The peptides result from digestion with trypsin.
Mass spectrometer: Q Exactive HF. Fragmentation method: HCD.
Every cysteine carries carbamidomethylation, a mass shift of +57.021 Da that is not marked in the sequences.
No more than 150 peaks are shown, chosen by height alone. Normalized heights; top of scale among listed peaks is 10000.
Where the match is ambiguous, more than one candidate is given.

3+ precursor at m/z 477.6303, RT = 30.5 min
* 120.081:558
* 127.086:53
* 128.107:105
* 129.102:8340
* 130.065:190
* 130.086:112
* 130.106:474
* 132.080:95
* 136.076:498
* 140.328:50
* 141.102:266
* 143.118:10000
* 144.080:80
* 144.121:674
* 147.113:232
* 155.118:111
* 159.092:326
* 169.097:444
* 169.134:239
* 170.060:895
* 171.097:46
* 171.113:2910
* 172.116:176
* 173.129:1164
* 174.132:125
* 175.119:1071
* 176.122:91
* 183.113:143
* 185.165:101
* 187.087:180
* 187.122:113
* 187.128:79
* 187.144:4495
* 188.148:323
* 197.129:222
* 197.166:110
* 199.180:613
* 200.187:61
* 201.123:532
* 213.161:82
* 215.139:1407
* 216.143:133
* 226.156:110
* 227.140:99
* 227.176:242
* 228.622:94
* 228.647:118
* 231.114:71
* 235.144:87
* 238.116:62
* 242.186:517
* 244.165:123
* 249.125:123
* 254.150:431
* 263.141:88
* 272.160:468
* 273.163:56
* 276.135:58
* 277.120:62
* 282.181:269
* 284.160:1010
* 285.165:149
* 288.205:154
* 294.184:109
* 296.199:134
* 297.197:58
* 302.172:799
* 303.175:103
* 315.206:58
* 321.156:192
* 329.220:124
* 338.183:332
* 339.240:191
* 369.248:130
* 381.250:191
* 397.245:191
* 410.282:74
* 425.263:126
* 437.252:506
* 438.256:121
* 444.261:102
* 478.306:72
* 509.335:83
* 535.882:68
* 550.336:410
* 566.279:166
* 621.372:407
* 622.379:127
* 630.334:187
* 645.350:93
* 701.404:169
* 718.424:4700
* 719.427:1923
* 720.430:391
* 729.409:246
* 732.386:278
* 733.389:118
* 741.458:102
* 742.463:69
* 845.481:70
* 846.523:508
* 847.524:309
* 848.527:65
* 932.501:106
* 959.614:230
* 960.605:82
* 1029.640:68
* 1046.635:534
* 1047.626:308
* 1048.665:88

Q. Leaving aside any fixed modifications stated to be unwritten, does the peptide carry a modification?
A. No modification to report.

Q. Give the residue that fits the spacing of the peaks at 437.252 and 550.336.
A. A gap of 113.084 fits leucine or isoleucine (L/I), residue mass 113.084.

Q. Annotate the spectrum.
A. 136.076 = immonium Y, 141.102 = int PA-CO, 143.118 = a2, 144.121 = a2 isotope, 169.097 = int PA, 171.113 = b2, 172.116 = b2 isotope, 173.129 = int VT-CO, 174.132 = int VT-CO isotope, 175.119 = y1, 176.122 = y1 isotope, 183.113 = int VT-H2O, 185.165 = int IV-CO, 187.144 = int TL-CO, 188.148 = int TL-CO isotope, 197.129 = int TL-H2O, 201.123 = int VT, 213.161 = int IV, 215.139 = int TL, 216.143 = int TL isotope, 226.156 = int KP, 235.144 = int VY-CO, 242.186 = int LK, 244.165 = a3, 254.150 = b3-H2O, 263.141 = int VY, 272.160 = b3, 273.163 = b3 isotope, 282.181 = int PAI, 284.160 = int TLS-H2O, 285.165 = int TLS-H2O isotope, 302.172 = int TLS, 303.175 = int TLS isotope, 321.156 = y2-NH3, 329.220 = int SLK, 338.183 = y2, 339.240 = int LKP, 381.250 = int PAIV, 397.245 = b8-NH3 2+, 437.252 = y3, 438.256 = y3 isotope, 550.336 = y4, 621.372 = y5, 622.379 = y5 isotope, 701.404 = y6-NH3, 718.424 = y6, 719.427 = y6 isotope, 720.430 = y6 2nd isotope, 846.523 = y7, 847.524 = y7 isotope, 848.527 = y7 2nd isotope, 1046.635 = y9

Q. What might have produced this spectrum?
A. AVTLSLKPAIVYR 0.99

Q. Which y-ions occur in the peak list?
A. y1, y2, y3, y4, y5, y6, y7 and y9.

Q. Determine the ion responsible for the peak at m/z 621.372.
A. That peak, m/z 621.372, is y5: the last 5 residues (AIVYR), charge 1+.

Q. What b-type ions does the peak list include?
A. b2 and b3.

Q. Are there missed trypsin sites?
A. No site was missed.